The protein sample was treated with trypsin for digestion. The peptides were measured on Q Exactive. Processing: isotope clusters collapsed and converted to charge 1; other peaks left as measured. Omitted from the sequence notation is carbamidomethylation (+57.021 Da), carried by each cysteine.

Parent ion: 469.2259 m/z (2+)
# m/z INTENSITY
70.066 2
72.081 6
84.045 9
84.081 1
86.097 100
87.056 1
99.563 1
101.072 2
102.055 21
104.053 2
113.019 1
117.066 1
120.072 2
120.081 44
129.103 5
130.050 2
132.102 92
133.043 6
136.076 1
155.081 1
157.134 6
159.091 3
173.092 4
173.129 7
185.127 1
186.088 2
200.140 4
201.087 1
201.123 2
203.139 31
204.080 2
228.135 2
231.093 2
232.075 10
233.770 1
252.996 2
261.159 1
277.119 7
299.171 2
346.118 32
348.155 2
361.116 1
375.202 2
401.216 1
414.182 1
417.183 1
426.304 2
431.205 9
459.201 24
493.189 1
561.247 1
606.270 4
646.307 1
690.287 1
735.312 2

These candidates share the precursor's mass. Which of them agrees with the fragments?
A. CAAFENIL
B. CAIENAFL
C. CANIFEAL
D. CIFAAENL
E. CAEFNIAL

The peptide is CANIFEAL (C).

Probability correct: 0.98
Ion assignments: 84.045 [imm E-H2O]; 86.097 [imm L/I]; 87.056 [imm N]; 102.055 [imm E]; 120.081 [imm F]; 132.102 [y1+]; 133.043 [a1+]; 173.092 [int EA-CO]; 185.127 [y2-H2O+]; 186.088 [int AN]; 200.140 [int NI-CO]; 201.087 [int EA]; 203.139 [y2+]; 204.080 [a2+]; 228.135 [int NI]; 232.075 [b2+]; 261.159 [int IF]; 277.119 [int FE]; 299.171 [int ANI]; 346.118 [b3+]; 348.155 [int FEA]; 375.202 [int NIF]; 431.205 [a4+]; 459.201 [b4+]; 606.270 [b5+]; 735.312 [b6+]